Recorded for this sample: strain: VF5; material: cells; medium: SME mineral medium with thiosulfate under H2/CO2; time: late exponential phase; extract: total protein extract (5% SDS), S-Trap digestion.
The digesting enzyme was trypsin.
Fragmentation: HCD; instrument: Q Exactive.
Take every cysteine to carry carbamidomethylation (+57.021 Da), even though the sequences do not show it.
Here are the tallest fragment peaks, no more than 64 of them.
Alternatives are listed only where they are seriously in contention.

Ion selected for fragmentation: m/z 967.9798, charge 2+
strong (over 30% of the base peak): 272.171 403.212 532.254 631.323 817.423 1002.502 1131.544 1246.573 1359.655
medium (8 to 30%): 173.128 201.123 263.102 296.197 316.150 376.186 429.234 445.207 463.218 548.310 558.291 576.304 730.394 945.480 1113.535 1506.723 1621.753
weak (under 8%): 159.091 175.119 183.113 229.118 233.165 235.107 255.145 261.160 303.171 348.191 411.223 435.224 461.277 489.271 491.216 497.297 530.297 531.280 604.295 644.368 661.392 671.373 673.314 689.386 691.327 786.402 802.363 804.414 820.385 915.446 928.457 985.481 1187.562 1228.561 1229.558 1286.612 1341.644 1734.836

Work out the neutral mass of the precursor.
By the relation M = (m/z − 1.00728) × 2, M is 1933.945 Da.

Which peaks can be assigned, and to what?
175.12 y1 +R
272.17 y2 +P
403.21 y3 +M
532.25 y4 +E
631.32 y5 +V
730.39 y6 +V
817.42 y7 +S
945.48 y8 +Q
1002.50 y9 +G
1131.54 y10 +E
1246.57 y11 +D
1359.66 y12 +L
1506.72 y13 +F
1621.75 y14 +D
1734.84 y15 +L
201.12 b2 +LS
429.23 b4 +LD
576.30 b5 +F
689.39 b6 +L
804.41 b7 +D
255.15 y2-17
928.46 y8-17
985.48 y9-17
1113.54 y10-18
1228.56 y11-18
1341.64 y12-18
183.11 b2-18
296.20 b3-18
411.22 b4-18
558.29 b5-18
671.37 b6-18
786.40 b7-18
915.45 b8-18
1187.56 b11-18
173.13 a2
548.31 a5
661.39 a6
229.12 internal-LD
233.17 internal-FL-28
235.11 internal-DF-28
261.16 internal-FL
263.10 internal-DF
316.15 internal-SLD
376.19 internal-LDF
463.22 internal-SLDF
489.27 internal-LDFL
491.22 internal-DFLD
1229.56 y11-18 13C

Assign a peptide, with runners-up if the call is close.
LSLDFLDEGQSVVEMPR (near certain)

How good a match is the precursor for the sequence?
Theoretical m/z = 967.9800, thus error = -0.2 ppm.

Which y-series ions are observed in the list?
y1, y2, y3, y4, y5, y6, y7, y8, y9, y10, y11, y12, y13, y14 and y15.

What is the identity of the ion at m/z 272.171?
The ion y2 gives the peak at m/z 272.171; it corresponds to the last 2 residues (PR), charge 1+.